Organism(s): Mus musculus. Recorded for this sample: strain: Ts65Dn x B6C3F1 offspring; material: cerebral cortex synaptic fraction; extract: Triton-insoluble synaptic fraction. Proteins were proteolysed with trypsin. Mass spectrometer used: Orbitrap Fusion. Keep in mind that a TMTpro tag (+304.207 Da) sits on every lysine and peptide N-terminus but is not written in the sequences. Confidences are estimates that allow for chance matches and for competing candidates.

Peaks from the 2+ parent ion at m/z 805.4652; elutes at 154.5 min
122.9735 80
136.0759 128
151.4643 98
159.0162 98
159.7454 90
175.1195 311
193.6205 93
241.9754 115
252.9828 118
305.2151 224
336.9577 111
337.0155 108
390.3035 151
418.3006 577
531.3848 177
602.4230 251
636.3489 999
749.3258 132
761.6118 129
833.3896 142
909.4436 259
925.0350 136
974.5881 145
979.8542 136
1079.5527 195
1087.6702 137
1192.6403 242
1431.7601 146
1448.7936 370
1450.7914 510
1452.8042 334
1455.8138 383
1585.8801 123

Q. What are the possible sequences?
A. LLAVGTDLYGQR (prob. 0.99)

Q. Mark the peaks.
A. y5+ 636.3489 | b1+ 418.3006 | y1+ 175.1195 | y8+ 909.4436 | b3+ 602.4230 | y11+ 1192.6403 | tag ion 305.2151 | y10+ 1079.5527 | b2+ 531.3848 | a1+ 390.3035 | b7+ 974.5881 | b8+ 1087.6702 | immonium Y 136.0759